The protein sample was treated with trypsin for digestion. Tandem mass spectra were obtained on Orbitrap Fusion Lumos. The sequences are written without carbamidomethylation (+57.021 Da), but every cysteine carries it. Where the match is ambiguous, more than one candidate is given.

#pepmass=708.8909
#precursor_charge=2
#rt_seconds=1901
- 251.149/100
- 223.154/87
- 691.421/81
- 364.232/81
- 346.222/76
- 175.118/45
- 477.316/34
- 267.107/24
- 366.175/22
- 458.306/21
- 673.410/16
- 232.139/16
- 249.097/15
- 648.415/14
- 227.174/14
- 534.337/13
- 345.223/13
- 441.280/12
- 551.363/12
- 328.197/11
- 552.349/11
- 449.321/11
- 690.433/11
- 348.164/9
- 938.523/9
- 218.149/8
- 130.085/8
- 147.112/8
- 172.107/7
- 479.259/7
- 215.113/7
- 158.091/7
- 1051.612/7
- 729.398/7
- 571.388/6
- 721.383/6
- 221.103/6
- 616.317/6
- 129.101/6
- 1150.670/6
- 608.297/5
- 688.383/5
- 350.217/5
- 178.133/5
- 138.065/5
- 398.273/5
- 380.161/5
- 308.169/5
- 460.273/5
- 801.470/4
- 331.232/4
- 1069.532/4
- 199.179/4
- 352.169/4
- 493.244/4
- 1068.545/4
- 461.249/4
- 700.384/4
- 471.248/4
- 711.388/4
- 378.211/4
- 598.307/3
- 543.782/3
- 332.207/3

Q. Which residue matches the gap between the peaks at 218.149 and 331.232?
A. Gap of 113.083 observed, consistent with residue mass 113.084 for leucine or isoleucine (L/I).

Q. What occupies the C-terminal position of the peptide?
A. Lysine (K)

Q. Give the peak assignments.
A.
  147.11 y1 +K
  218.15 y2 +A
  331.23 y3 +L
  460.27 y4 +E
  688.38 y6 +VE
  801.47 y7 +L
  938.52 y8 +H
  1051.61 y9 +L
  1150.67 y10 +V
  267.11 b2 +EH
  366.18 b3 +V
  479.26 b4 +L
  616.32 b5 +H
  729.40 b6 +L
  543.78 b9^2+ +VEE
  129.10 y1-H2O
  130.09 y1-NH3
  249.10 b2-H2O
  348.16 b3-H2O
  461.25 b4-H2O
  598.31 b5-H2O
  711.39 b6-H2O
  1068.55 b9-H2O
  700.38 precursor-NH3^2+

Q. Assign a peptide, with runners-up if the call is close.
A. EHVLHLVEELAK (99%)

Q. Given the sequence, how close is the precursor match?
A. A theoretical m/z of 708.8959 puts the error at -7.1 ppm.

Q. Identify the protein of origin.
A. Hypothetical lipoprotein (Fjoh_2036, A5FIA1), residues 138 to 149.